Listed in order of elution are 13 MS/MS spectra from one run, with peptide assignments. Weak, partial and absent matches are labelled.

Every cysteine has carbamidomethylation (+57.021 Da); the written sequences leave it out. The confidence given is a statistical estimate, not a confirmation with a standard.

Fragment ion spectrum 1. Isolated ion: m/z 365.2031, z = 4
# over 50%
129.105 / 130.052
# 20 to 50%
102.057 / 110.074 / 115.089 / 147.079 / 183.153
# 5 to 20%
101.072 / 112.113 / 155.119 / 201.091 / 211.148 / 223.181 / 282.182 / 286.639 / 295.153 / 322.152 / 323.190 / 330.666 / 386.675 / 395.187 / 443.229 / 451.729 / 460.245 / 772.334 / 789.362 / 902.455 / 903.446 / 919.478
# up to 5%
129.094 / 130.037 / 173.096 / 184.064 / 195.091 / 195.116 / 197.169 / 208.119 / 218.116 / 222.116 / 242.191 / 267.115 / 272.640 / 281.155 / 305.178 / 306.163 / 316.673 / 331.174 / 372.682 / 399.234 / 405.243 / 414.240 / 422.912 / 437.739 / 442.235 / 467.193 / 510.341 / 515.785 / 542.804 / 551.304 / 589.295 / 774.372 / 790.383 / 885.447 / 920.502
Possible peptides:
1. KGHHEAELKPLAQ: 99%
Cleavages seen: 9 of 12 | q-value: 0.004 | Taxon: Equus caballus | Termini: one end was not made by the enzyme
Fragment annotation: 147.079 [y1] | 218.116 [y2] | 323.190 [b3] | 460.245 [b4] | 589.295 [b5] | 295.153 [b5²⁺] | 330.666 [b6²⁺] | 789.362 [b7] | 395.187 [b7²⁺] | 902.455 [b8] | 451.729 [b8²⁺] | 515.785 [b9²⁺] | 414.240 [b11³⁺] | 130.052 [y1-NH3] | 201.091 [y2-NH3] | 305.178 [b3-H2O] | 306.163 [b3-NH3] | 442.235 [b4-H2O] | 222.116 [b4-NH3²⁺] | 286.639 [b5-NH3²⁺] | 322.152 [b6-NH3²⁺] | 772.334 [b7-NH3] | 386.675 [b7-NH3²⁺] | 282.182 [PLA internal] | 467.193 [HEAE internal] | 101.072 [immonium Q] | 102.057 [immonium E] | 110.074 [immonium H]

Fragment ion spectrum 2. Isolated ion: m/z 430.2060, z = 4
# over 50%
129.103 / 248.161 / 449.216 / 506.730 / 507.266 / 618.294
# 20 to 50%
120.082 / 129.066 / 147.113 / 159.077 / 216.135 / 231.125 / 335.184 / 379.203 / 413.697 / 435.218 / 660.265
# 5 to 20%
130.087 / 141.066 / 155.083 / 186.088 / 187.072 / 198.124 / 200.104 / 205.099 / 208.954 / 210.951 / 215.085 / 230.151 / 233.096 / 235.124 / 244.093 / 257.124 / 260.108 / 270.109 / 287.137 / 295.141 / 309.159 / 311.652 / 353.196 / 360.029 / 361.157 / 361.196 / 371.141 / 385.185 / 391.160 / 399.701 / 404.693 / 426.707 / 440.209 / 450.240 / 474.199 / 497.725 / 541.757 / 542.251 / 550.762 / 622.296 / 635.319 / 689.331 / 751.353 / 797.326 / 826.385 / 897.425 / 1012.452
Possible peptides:
1. SKHPGDFGADAQGAMTK: 99%
Cleavages seen: 12 of 16 | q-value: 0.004 | Taxon: Equus caballus | Termini: one end was not made by the enzyme
Fragment annotation: 147.113 [y1] | 248.161 [y2] | 379.203 [y3] | 635.319 [y6] | 216.135 [b2] | 353.196 [b3] | 507.266 [b5] | 622.296 [b6] | 311.652 [b6²⁺] | 385.185 [b7²⁺] | 257.124 [b7³⁺] | 826.385 [b8] | 413.697 [b8²⁺] | 897.425 [b9] | 449.216 [b9²⁺] | 1012.452 [b10] | 506.730 [b10²⁺] | 542.251 [b11²⁺] | 129.103 [y1-H2O] | 130.087 [y1-NH3] | 230.151 [y2-H2O] | 361.196 [y3-H2O] | 618.294 [y6-NH3] | 309.159 [y6-H2O²⁺] | 689.331 [y7-NH3] | 198.124 [b2-H2O] | 335.184 [b3-H2O] | 751.353 [b7-H2O] | 404.693 [b8-H2O²⁺] | 440.209 [b9-H2O²⁺] | 497.725 [b10-H2O²⁺] | 129.066 [GA internal] | 155.083 [PG internal] | 159.077 [AD-CO internal] | 186.088 [QG internal] | 187.072 [AD internal] | 200.104 [AQ internal] | 205.099 [FG internal] | 215.085 [MT-H2O internal] | 233.096 [MT internal] | 244.093 [GAD internal] | 260.108 [GAM internal] | 270.109 [PGD internal] | 361.157 [GAMT internal] | 391.160 [DFGA internal] | 474.199 [PGDFG internal] | 120.082 [immonium F]

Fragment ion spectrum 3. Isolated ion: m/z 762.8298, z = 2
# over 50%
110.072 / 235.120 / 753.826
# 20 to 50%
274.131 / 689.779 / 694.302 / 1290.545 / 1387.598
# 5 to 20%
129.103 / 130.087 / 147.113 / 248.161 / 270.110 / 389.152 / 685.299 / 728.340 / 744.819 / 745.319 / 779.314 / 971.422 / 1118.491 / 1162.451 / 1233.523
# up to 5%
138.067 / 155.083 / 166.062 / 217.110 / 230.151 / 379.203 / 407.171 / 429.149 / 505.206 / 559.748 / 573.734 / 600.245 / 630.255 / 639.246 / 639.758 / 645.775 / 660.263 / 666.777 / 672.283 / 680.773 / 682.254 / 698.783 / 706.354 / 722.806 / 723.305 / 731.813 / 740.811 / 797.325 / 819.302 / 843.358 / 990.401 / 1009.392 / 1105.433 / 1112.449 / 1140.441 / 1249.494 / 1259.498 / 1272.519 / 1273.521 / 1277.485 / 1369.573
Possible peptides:
1. HPGDFGADAQGAMTK plus a sodium ion in place of a proton (+21.982 Da), site not determined: 90%
Taxon: Equus caballus
Fragment annotation: 147.113 [y1] | 248.161 [y2] | 379.203 [y3] | 706.354 [y7] | 843.358 [y8] | 971.422 [y10] | 1118.491 [y11] | 559.748 [y11²⁺] | 1233.523 [y12] | 1290.545 [y13] | 645.775 [y13²⁺] | 1387.598 [y14] | 694.302 [y14²⁺] | 235.120 [b2] | 407.171 [b4] | 819.302 [b8] | 573.734 [b12²⁺] | 639.246 [b13²⁺] | 689.779 [b14²⁺] | 129.103 [y1-H2O] | 130.087 [y1-NH3] | 230.151 [y2-H2O] | 1272.519 [y13-H2O] | 1273.521 [y13-NH3] | 1369.573 [y14-H2O] | 685.299 [y14-H2O²⁺] | 217.110 [b2-H2O] | 274.131 [b3-H2O] | 389.152 [b4-H2O] | 1259.498 [b13-H2O] | 630.255 [b13-H2O²⁺] | 680.773 [b14-H2O²⁺] | 753.826 [parent-H2O²⁺] | 155.083 [PG internal] | 270.110 [PGD internal] | 110.072 [immonium H]

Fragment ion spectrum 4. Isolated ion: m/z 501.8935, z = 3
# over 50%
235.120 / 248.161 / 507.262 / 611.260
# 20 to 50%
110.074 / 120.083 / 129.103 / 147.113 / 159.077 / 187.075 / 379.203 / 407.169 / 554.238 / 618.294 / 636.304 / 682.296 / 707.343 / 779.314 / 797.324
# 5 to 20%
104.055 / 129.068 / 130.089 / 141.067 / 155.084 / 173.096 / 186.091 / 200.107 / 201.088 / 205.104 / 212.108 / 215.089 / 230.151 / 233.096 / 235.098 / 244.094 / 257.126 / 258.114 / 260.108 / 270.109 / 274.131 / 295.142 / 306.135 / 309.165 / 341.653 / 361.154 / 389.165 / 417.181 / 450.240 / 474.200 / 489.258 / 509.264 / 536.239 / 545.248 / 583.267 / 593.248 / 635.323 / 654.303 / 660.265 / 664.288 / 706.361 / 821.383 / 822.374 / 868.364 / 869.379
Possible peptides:
1. HPGDFGADAQ[+0.9840]GAMTK: 55%
2. HPGDFGADAQGAMTK via the M+1 peak: 35%
Either deamidation, or the instrument picked a heavier isotope.
Taxon: Equus caballus
Fragment annotation (top candidate): 147.113 [y1] | 248.161 [y2] | 379.203 [y3] | 450.240 [y4] | 507.262 [y5] | 636.304 [y6] | 707.343 [y7] | 822.374 [y8] | 235.120 [b2] | 407.169 [b4] | 554.238 [b5] | 611.260 [b6] | 306.135 [b6²⁺] | 682.296 [b7] | 341.653 [b7²⁺] | 797.324 [b8] | 868.364 [b9] | 129.103 [y1-H2O] | 130.089 [y1-NH3] | 230.151 [y2-H2O] | 618.294 [y6-H2O] | 274.131 [b3-H2O] | 593.248 [b6-H2O] | 664.288 [b7-H2O] | 779.314 [b8-H2O] | 583.267 [a6] | 654.303 [a7] | 201.088 [AQ[+0.9840] internal] | 233.096 [MT internal] | 244.094 [GAD internal] | 260.108 [GAM internal] | 270.109 [PGD internal] | 361.154 [GAMT internal] | 417.181 [PGDF internal] | 474.200 [PGDFG internal] | 104.055 [immonium M] | 110.074 [immonium H] | 120.083 [immonium F]

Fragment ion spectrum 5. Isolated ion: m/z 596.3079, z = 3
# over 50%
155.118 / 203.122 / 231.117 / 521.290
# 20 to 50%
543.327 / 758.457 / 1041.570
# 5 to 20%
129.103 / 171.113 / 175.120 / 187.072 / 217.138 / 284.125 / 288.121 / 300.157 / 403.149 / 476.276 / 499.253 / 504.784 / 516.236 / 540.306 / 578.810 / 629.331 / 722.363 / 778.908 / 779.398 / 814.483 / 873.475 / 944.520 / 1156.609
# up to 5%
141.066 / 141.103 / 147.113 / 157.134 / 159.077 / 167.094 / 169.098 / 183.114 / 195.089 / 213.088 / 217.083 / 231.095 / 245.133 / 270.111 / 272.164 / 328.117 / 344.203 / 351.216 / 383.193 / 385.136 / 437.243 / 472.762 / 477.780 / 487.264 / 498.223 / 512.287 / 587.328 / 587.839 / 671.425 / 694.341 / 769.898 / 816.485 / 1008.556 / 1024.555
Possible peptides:
1. VMLGETN[+0.9840]PADSKPGTIR: 99%
Cleavages seen: 11 of 16 | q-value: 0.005
Fragment annotation: 175.120 [y1] | 543.327 [y5] | 272.164 [y5²⁺] | 671.425 [y6] | 758.457 [y7] | 873.475 [y8] | 437.243 [y8²⁺] | 944.520 [y9] | 472.762 [y9²⁺] | 1041.570 [y10] | 521.290 [y10²⁺] | 1156.609 [y11] | 578.810 [y11²⁺] | 629.331 [y12²⁺] | 722.363 [y14²⁺] | 778.908 [y15²⁺] | 231.117 [b2] | 344.203 [b3] | 1024.555 [y10-NH3] | 512.287 [y10-H2O²⁺] | 769.898 [y15-H2O²⁺] | 203.122 [a2] | 141.066 [GT-H2O internal] | 141.103 [PA-CO internal] | 159.077 [GT internal] | 169.098 [PA internal] | 171.113 [LG internal] | 187.072 [GE internal] | 213.088 [N[+0.9840]P internal] | 217.083 [TN[+0.9840] internal] | 217.138 [ML-CO internal] | 245.133 [ML internal] | 270.111 [GET-H2O internal] | 284.125 [N[+0.9840]PA internal] | 288.121 [GET internal] | 300.157 [LGE internal] | 403.149 [GETN[+0.9840] internal] | 499.253 [PADSK internal]

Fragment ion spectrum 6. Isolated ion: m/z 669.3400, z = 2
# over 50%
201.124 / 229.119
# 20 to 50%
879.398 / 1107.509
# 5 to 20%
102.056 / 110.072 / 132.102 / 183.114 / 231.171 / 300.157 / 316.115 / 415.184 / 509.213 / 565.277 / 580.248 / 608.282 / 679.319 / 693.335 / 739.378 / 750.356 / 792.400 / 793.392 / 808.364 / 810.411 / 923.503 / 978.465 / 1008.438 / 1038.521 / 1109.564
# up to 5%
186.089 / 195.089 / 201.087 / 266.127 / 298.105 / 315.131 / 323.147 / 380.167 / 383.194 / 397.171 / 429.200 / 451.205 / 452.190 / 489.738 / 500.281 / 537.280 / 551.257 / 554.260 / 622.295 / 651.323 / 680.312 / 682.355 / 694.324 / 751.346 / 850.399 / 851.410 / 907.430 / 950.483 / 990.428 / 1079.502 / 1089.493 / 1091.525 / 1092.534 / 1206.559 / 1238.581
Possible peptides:
1. VEADIAGHGQEVL: 99%
Cleavages seen: 10 of 12 | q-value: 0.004 | Taxon: Equus caballus | Termini: one end was not made by the enzyme
Fragment annotation: 132.102 [y1] | 231.171 [y2] | 682.355 [y6] | 739.378 [y7] | 810.411 [y8] | 923.503 [y9] | 1038.521 [y10] | 1109.564 [y11] | 229.119 [b2] | 300.157 [b3] | 415.184 [b4] | 793.392 [b8] | 978.465 [b10] | 489.738 [b10²⁺] | 1107.509 [b11] | 554.260 [b11²⁺] | 792.400 [y8-H2O] | 1092.534 [y11-NH3] | 397.171 [b4-H2O] | 1089.493 [b11-H2O] | 201.124 [a2] | 186.089 [GQ internal] | 195.089 [GH internal] | 201.087 [EA internal] | 266.127 [AGH internal] | 298.105 [EAD-H2O internal] | 315.131 [GQE internal] | 316.115 [EAD internal] | 323.147 [HGQ internal] | 380.167 [GHGQ internal] | 429.200 [EADI internal] | 452.190 [HGQE internal] | 102.056 [immonium E] | 110.072 [immonium H]

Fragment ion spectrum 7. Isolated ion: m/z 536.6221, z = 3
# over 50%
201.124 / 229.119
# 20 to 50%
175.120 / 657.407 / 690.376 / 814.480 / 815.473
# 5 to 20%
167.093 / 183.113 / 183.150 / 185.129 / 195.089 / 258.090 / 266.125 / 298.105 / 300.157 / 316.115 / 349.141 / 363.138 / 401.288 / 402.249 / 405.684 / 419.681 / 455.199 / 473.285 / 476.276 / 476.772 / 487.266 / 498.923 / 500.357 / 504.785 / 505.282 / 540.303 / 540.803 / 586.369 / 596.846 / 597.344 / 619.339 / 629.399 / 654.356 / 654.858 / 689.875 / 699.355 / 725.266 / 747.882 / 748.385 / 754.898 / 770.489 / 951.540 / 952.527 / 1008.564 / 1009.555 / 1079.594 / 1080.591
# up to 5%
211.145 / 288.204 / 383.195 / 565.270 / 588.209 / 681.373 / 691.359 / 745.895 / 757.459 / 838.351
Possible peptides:
1. VEADIAGHGQ[+0.9840]EVLIR: 80%
Fragment annotation: 175.120 [y1] | 288.204 [y2] | 401.288 [y3] | 500.357 [y4] | 629.399 [y5] | 815.473 [y7] | 952.527 [y8] | 476.772 [y8²⁺] | 1009.555 [y9] | 505.282 [y9²⁺] | 1080.591 [y10] | 540.803 [y10²⁺] | 597.344 [y11²⁺] | 654.858 [y12²⁺] | 690.376 [y13²⁺] | 754.898 [y14²⁺] | 229.119 [b2] | 300.157 [b3] | 681.373 [y13-H2O²⁺] | 745.895 [y14-H2O²⁺] | 201.124 [a2] | 167.093 [GH-CO internal] | 185.129 [IA internal] | 195.089 [GH internal] | 298.105 [EAD-H2O internal] | 316.115 [EAD internal]

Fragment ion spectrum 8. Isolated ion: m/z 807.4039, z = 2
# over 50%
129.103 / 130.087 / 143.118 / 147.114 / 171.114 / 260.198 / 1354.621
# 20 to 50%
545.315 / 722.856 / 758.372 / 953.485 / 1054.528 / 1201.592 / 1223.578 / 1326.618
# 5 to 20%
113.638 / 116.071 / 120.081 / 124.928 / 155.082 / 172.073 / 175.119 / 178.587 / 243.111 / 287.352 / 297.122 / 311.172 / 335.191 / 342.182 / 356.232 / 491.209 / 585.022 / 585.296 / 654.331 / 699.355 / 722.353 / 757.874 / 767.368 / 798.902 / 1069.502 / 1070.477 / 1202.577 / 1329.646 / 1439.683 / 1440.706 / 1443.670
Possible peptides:
1. VANGAFTGEISPGMIK with a sodium ion in place of a proton (+21.982 Da); the site is not settled: 90%
Taxon: Bos taurus
Fragment annotation: 147.114 [y1] | 260.198 [y2] | 545.315 [y5] | 953.485 [y9] | 1054.528 [y10] | 1201.592 [y11] | 1329.646 [y13] | 722.353 [y14²⁺] | 757.874 [y15²⁺] | 171.114 [b2] | 342.182 [b4] | 1069.502 [b11] | 1223.578 [b13] | 1354.621 [b14] | 129.103 [y1-H2O] | 130.087 [y1-NH3] | 143.118 [a2] | 1326.618 [a14] | 798.902 [parent-NH3²⁺] | 155.082 [PG internal] | 172.073 [NG internal] | 243.111 [ANG internal] | 120.081 [immonium F]

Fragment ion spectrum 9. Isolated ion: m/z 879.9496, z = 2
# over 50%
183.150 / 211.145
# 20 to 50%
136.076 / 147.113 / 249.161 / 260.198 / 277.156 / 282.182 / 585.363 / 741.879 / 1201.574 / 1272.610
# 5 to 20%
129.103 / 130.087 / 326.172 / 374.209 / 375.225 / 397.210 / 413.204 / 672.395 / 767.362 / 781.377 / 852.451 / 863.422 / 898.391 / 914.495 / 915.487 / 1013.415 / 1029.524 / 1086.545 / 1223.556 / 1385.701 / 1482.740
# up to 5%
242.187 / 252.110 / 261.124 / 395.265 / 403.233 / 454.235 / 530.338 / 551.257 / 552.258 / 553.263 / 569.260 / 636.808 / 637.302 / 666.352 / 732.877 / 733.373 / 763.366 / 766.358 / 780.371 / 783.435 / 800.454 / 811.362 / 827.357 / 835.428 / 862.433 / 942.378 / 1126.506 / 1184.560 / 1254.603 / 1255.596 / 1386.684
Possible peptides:
1. LYPIAN[+0.9840]GNN[+0.9840]QSPIDIK: 50%
2. LYPIAN[+0.9840]GN[+0.9840]NQSPIDIK: 45%
The peaks do not settle the modification site.
Fragment annotation (top candidate): 147.113 [y1] | 260.198 [y2] | 375.225 [y3] | 585.363 [y5] | 672.395 [y6] | 800.454 [y7] | 915.487 [y8] | 1029.524 [y9] | 1086.545 [y10] | 1201.574 [y11] | 1272.610 [y12] | 636.808 [y12²⁺] | 1385.701 [y13] | 1482.740 [y14] | 741.879 [y14²⁺] | 277.156 [b2] | 374.209 [b3] | 129.103 [y1-H2O] | 130.087 [y1-NH3] | 242.187 [y2-H2O] | 783.435 [y7-NH3] | 1254.603 [y12-H2O] | 1255.596 [y12-NH3] | 732.877 [y14-H2O²⁺] | 249.161 [a2] | 183.150 [PI-CO internal] | 211.145 [PI internal] | 261.124 [YP internal] | 282.182 [PIA internal] | 326.172 [PID internal] | 397.210 [PIAN[+0.9840] internal] | 413.204 [SPID internal] | 454.235 [PIAN[+0.9840]G internal] | 136.076 [immonium Y] | 733.373 [y14-H2O²⁺ isotope]

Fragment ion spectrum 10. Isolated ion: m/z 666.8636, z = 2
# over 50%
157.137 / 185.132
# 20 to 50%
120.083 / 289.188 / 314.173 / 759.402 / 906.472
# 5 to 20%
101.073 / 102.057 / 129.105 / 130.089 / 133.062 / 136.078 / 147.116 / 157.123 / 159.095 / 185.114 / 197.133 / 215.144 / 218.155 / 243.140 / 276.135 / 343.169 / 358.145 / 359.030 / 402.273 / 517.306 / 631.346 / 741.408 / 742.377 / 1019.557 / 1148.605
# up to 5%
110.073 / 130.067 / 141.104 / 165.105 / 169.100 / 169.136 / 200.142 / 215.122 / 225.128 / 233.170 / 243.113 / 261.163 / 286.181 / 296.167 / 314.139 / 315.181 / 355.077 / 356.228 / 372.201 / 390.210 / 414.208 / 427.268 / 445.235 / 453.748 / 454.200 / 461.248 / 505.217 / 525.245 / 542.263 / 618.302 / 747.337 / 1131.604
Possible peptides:
1. ALELFQNDIAAK: 75%
Fragment annotation: 147.116 [y1] | 289.188 [y3] | 402.273 [y4] | 517.306 [y5] | 631.346 [y6] | 759.402 [y7] | 906.472 [y8] | 1019.557 [y9] | 1148.605 [y10] | 314.173 [b3] | 200.142 [y2-H2O] | 742.377 [y7-NH3] | 286.181 [a3] | 120.083 [immonium F]

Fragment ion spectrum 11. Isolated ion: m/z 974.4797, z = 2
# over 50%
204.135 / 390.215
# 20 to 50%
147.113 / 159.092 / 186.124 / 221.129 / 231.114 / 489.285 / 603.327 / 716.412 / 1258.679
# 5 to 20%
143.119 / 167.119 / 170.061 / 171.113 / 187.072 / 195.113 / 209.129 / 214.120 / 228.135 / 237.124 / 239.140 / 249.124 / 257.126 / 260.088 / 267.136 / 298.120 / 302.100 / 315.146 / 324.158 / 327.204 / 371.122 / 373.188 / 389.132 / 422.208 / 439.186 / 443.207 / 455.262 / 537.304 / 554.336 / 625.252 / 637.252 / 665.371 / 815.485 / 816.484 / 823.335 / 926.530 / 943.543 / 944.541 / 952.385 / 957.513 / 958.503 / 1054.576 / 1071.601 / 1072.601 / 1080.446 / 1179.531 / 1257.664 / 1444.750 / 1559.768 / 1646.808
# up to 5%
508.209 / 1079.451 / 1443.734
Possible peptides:
1. MGLSDGEWQQVLNVWGK via the M+1 peak: 99%
Cleavages seen: 10 of 16 | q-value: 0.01 | Taxon: Equus caballus
Fragment annotation: 147.113 [y1] | 204.135 [y2] | 390.215 [y3] | 489.285 [y4] | 603.327 [y5] | 716.412 [y6] | 815.485 [y7] | 943.543 [y8] | 1071.601 [y9] | 1443.734 [y12] | 186.124 [y2-H2O] | 373.188 [y3-NH3] | 1054.576 [y9-NH3] | 143.119 [GL-CO internal] | 171.113 [GL internal] | 187.072 [GE internal] | 214.120 [NV internal] | 228.135 [QV internal] | 257.126 [QQ internal] | 260.088 [SDG internal] | 302.100 [DGE internal] | 315.146 [WQ internal] | 327.204 [VLN internal] | 389.132 [SDGE internal] | 443.207 [WQQ internal] | 455.262 [QVLN internal] | 159.092 [immonium W] | 816.484 [y7 isotope] | 944.541 [y8 isotope] | 1072.601 [y9 isotope] | 1444.750 [y12 isotope]

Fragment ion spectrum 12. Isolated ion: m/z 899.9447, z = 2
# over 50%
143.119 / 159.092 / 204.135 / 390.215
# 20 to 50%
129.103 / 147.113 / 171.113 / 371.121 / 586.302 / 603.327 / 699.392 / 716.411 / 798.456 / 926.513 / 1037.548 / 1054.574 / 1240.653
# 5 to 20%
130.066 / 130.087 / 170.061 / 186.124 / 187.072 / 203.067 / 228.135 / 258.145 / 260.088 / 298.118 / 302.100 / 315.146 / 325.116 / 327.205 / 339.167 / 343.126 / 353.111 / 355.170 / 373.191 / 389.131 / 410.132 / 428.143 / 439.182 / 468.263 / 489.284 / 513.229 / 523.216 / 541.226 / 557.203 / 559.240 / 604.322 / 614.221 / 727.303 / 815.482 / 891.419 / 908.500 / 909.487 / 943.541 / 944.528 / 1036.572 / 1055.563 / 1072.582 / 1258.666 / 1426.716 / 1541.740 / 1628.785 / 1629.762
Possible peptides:
1. GLSDGEWQQ[-17.0265]VLNVWGK: 60%
2. GLSDGEWQQVLN[-17.0265]VWGK: 10%
The peaks do not settle the modification site.
Fragment annotation (top candidate): 147.113 [y1] | 204.135 [y2] | 390.215 [y3] | 489.284 [y4] | 603.327 [y5] | 716.411 [y6] | 815.482 [y7] | 926.513 [y8] | 1054.574 [y9] | 1240.653 [y10] | 1426.716 [y12] | 1541.740 [y13] | 1628.785 [y14] | 171.113 [b2] | 258.145 [b3] | 559.240 [b6] | 129.103 [y1-H2O] | 130.087 [y1-NH3] | 186.124 [y2-H2O] | 373.191 [y3-NH3] | 586.302 [y5-NH3] | 699.392 [y6-NH3] | 798.456 [y7-NH3] | 909.487 [y8-NH3] | 1037.548 [y9-NH3] | 541.226 [b6-H2O] | 727.303 [b7-H2O] | 143.119 [a2] | 187.072 [GE internal] | 203.067 [SD internal] | 228.135 [LN internal] | 260.088 [SDG internal] | 302.100 [DGE internal] | 315.146 [WQ internal] | 327.205 [VLN internal] | 339.167 [QQ[-17.0265]V internal] | 389.131 [SDGE internal] | 159.092 [immonium W]

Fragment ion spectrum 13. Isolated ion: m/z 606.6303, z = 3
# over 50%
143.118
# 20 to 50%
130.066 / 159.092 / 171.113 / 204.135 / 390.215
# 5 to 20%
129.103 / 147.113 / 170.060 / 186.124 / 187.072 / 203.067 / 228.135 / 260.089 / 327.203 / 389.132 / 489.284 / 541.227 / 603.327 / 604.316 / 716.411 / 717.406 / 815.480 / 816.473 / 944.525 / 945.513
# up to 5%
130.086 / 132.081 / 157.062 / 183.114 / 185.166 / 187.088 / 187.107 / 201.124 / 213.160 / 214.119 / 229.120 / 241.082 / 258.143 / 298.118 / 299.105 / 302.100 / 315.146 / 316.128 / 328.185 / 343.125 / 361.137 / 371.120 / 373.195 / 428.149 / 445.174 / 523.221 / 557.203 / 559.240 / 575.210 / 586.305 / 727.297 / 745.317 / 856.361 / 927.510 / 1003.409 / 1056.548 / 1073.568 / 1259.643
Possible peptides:
1. GLSDGEWQ[+0.9840]Q[+0.9840]VLNVWGK: 95%
Cleavages seen: 12 of 15 | Taxon: Equus caballus
Fragment annotation: 147.113 [y1] | 204.135 [y2] | 390.215 [y3] | 489.284 [y4] | 603.327 [y5] | 716.411 [y6] | 815.480 [y7] | 944.525 [y8] | 1073.568 [y9] | 1259.643 [y10] | 171.113 [b2] | 258.143 [b3] | 559.240 [b6] | 745.317 [b7] | 1003.409 [b9] | 129.103 [y1-H2O] | 130.086 [y1-NH3] | 186.124 [y2-H2O] | 187.107 [y2-NH3] | 586.305 [y5-NH3] | 1056.548 [y9-NH3] | 541.227 [b6-H2O] | 143.118 [a2] | 183.114 [LS-H2O internal] | 185.166 [VL-CO internal] | 187.072 [GE internal] | 201.124 [LS internal] | 203.067 [SD internal] | 213.160 [VL internal] | 214.119 [NV internal] | 228.135 [LN internal] | 229.120 [Q[+0.9840]V internal] | 260.089 [SDG internal] | 298.118 [EW-H2O internal] | 302.100 [DGE internal] | 316.128 [EW internal] | 327.203 [VLN internal] | 389.132 [SDGE internal] | 445.174 [EWQ[+0.9840] internal] | 159.092 [immonium W]

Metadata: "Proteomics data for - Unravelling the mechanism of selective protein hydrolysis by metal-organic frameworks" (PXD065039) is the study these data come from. Sample organism: Bos taurus. The study asks how the zirconium metal-organic framework UiO-66 selectively hydrolyses whole proteins. Purified proteins (bovine cytochrome c and hemoglobin, horse myoglobin) were incubated with UiO-66 and the resulting peptides were analysed by LC-MS/MS and compared with molecular docking to find the cleavage sites. Digestion: trypsin. Data acquired on Q Exactive HF.